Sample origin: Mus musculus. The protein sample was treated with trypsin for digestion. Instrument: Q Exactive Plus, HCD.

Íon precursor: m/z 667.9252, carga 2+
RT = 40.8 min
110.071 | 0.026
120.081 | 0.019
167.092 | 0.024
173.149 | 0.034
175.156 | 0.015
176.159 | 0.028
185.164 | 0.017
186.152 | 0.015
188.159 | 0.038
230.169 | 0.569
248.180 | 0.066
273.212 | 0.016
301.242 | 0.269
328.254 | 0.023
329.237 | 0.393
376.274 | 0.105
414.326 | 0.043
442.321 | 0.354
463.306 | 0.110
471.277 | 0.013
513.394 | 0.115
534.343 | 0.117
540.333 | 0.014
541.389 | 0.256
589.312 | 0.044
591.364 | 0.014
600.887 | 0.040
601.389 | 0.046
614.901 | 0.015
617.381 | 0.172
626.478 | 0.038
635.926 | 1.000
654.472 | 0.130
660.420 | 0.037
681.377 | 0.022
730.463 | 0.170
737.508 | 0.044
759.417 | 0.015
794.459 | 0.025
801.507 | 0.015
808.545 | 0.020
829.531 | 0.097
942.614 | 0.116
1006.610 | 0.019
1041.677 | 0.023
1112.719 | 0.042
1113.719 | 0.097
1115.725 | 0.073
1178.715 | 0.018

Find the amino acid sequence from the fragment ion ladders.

From precursor m/z 667.9252 and charge 2+, the neutral mass comes to 1333.836 Da.

y series read C-terminus first; origin at water plus a proton (19.018):
y1 376.274: +357.256 = K(+229.16)
y2 463.306: +87.032 = S
y3 534.343: +71.037 = A
y4 681.377: +147.034 = M(+15.99)
y5 794.459: +113.082 = L/I
y7 1006.610: +212.151 = tentatively L/I + V, order unknown
From the last y ion up to MH+: 328.23 = V with the terminal +229.16

We read the b series from the N-terminus, starting from a proton (1.007):
b1 329.237: +328.230 = V with the terminal +229.16
b2 442.321: +113.084 = L/I
b3 541.389: +99.068 = V
b4 654.472: +113.083 = L/I
b5 801.507: +147.035 = M(+15.99)
Remainder from the last b ion to MH+ minus water: 515.33 = a stretch that the mass alone does not identify

The match is the peptide (tmt)-VLVLM(ox)ASK(tmt). Its calculated mass is 1333.841 Da. The ladders do not distinguish L from I.

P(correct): 99%
Ions assigned:
m/z 635.926: precursor-CH4SO²⁺
m/z 230.169: tag ion
m/z 329.237: b1
m/z 442.321: b2
m/z 301.242: a1
m/z 541.389: b3
m/z 617.381: y4-CH4SO
m/z 730.463: y5-CH4SO
m/z 654.472: b4
m/z 534.343: y3
m/z 942.614: y7-CH4SO
m/z 513.394: a3
m/z 463.306: y2
m/z 376.274: y1
m/z 829.531: y6-CH4SO
m/z 737.508: b5-CH4SO
m/z 414.326: a2
m/z 626.478: a4
m/z 794.459: y5
m/z 681.377: y4
m/z 808.545: b6-CH4SO
m/z 1006.610: y7
m/z 801.507: b5